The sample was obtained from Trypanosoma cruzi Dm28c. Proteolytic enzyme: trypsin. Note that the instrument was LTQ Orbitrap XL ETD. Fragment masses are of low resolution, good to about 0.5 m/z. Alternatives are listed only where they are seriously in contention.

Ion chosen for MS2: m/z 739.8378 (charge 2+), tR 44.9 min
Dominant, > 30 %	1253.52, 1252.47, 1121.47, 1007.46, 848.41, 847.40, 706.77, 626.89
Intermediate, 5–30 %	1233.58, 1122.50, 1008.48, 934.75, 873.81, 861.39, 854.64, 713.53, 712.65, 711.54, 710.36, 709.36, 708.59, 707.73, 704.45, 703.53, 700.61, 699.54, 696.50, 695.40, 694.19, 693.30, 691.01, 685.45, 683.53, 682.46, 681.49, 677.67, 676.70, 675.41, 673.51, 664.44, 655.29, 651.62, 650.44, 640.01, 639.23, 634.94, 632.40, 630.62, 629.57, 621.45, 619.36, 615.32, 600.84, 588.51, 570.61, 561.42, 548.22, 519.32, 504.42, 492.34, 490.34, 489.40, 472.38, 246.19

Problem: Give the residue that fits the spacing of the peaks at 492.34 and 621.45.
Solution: The step is 129.11; glutamate (E) has residue mass 129.04 and matches it.

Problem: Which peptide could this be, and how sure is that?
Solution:
1) IIMNC(+57.02)PEEMDVK - 99%

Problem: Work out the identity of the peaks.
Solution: 847.40 (y7), 626.89 (y10^2), 1252.47 (y10), 848.41 (y7 iso1), 1007.46 (y8), 1253.52 (y10 iso1), 1121.47 (y9), 1008.48 (y8 iso1), 632.40 (b5), 1122.50 (y9 iso1), 683.53 (y11^2), 621.45 (y5), 504.42 (y8^2), 492.34 (y4), 246.19 (y2), 615.32 (b5-17), 472.38 (b4), 1233.58 (b10), 561.42 (y9^2)

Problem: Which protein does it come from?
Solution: Putative retrotransposon hot spot (RHS) protein (C4B63_142g26, A0A2V2UP53), residues 622 to 633; the same sequence is also encoded elsewhere (other genes: 36).

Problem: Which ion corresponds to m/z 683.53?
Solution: For m/z 683.53, the assignment is y11^2: the last 11 residues (IMNCPEEMDVK), charge 2+.